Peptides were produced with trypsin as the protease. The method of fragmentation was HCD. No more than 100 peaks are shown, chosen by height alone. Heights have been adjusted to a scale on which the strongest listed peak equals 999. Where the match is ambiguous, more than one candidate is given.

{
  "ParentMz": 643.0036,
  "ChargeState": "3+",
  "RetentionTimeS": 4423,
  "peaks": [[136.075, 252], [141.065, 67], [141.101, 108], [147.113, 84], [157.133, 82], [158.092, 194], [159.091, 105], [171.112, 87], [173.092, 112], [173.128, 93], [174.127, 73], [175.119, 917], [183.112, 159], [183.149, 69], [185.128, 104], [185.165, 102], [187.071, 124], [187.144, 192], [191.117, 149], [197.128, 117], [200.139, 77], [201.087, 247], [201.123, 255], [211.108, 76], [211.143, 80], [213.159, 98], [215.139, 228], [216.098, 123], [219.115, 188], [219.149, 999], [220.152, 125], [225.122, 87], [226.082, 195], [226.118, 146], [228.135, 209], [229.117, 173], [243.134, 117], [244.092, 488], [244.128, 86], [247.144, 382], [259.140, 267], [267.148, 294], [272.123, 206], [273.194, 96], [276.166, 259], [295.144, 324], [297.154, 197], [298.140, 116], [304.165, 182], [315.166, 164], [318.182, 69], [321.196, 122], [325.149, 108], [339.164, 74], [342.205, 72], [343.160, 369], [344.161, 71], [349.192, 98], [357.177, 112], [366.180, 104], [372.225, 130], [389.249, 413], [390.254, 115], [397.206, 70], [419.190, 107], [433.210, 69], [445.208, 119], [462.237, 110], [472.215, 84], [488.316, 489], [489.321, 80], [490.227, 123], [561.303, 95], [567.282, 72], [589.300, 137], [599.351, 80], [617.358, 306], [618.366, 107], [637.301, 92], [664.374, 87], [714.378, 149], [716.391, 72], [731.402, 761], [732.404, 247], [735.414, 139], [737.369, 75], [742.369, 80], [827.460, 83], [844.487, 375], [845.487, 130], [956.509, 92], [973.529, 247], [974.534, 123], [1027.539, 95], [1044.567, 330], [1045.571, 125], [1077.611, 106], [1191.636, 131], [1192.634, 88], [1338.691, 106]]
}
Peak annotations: 158.092: y1-NH3, 171.112: VA internal, 173.092: AE-CO internal, 175.119: y1, 185.165: VL-CO internal, 187.071: AD internal, 187.144: LT-CO internal, 197.128: LT-H2O internal, 200.139: LN-CO internal, 201.087: AE internal, 201.123: EV-CO internal, 211.108: EV-H2O internal, 213.159: VL internal, 215.139: LT internal, 216.098: NE-CO internal, 219.149: a2, 220.152: a2 isotope, 225.122: EL-H2O internal, 226.082: NE-H2O internal, 228.135: LN internal, 229.117: EV internal, 243.134: EL internal, 244.092: NE internal, 247.144: b2, 259.140: y2-NH3, 267.148: FF-CO internal, 272.123: DGV internal, 276.166: y2, 295.144: FF internal, 304.165: GVF internal, 318.182: b3, 325.149: NEV-H2O internal, 339.164: ELN-H2O internal, 343.160: NEV internal, 344.161: NEV internal isotope, 357.177: ELN internal, 366.180: FFA internal, 372.225: y3-NH3, 389.249: y3, 390.254: y3 isotope, 419.190: DGVF internal, 433.210: b4, 462.237: a5, 472.215: b5-H2O, 488.316: y4, 489.321: y4 isotope, 490.227: b5, 561.303: a6, 589.300: b6, 599.351: y5-H2O, 617.358: y5, 618.366: y5 isotope, 714.378: y6-NH3, 731.402: y6, 732.404: y6 isotope, 827.460: y7-NH3, 844.487: y7, 845.487: y7 isotope, 956.509: y8-NH3, 973.529: y8, 974.534: y8 isotope, 1027.539: y9-NH3, 1044.567: y9, 1045.571: y9 isotope, 1191.636: y10, 1192.634: y10 isotope, 1338.691: y11
Top candidate: FVADGVFFAELNEVLTR
Confidence: confident
PTMs: none | Molecular formula: C90H135N21O26 | Calculated mass: 1925.9887 Da | Error: +0.1 ppm | Bonds covered: 15 of 16 | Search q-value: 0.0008 | Stretches of unproven order: F1-V2